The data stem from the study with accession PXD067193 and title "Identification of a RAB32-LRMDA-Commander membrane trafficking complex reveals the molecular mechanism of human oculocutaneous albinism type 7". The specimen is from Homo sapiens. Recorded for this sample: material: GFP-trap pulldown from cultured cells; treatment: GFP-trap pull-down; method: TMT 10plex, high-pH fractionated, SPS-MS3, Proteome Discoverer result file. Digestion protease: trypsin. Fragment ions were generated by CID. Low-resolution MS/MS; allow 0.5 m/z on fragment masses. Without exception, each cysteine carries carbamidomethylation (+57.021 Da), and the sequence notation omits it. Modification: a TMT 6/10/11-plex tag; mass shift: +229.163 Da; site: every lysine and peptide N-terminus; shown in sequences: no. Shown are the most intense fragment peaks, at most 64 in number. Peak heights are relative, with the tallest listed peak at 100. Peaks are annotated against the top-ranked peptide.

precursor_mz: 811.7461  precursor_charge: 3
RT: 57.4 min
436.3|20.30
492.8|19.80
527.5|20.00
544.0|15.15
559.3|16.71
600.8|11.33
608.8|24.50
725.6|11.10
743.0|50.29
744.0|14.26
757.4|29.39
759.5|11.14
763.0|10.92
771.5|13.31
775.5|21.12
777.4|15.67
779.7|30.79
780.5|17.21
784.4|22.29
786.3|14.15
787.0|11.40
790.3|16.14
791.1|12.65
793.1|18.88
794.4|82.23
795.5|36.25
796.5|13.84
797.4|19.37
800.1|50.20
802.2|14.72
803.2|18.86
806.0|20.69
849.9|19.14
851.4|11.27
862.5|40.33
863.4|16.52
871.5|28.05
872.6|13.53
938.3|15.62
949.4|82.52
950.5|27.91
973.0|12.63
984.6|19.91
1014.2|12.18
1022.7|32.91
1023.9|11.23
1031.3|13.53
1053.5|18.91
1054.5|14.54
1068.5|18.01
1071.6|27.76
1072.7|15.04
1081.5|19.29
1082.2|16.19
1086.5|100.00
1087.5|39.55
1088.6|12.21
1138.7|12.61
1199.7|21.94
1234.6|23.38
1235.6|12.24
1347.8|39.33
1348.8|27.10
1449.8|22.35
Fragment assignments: y5+ at 559.3, y7+ +SE at 775.5, y8+ +S at 862.5, y9+ +S at 949.4, y10+ +H at 1086.5, y10++ at 544.0, y11+ +I at 1199.7, y13+ +SY at 1449.8, y13++ at 725.6, b6+ at 757.4, b7+ +N at 871.5, b8+ +I at 984.6, b9+ +S at 1071.6, b10+ +Y at 1234.6, b11+ +I at 1347.8, b12++ +H at 743.0, b16++ at 938.3, b18++ +SV at 1031.3, b19++ +T at 1081.5, b13-H2O++ at 777.4, precursor-H2O+++ at 806.0, y8+ isotope at 863.4, b7+ isotope at 872.6, y9+ isotope at 950.5, b9+ isotope at 1072.7, y10+ isotope at 1087.5, b10+ isotope at 1235.6, b11+ isotope at 1348.8
Suggested sequence: ASPSGQNISYIHSSSESVTPR
Estimated probability: 0.99
Elemental formula: C100[13C]4H166N29[15N]O37
Theoretical neutral mass: 2432.2135 Da
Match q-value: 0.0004
Protein's organism: Homo sapiens
Order not fixed by the main ion series: A1-Q6, S15-E16, S17-V18, P20-R21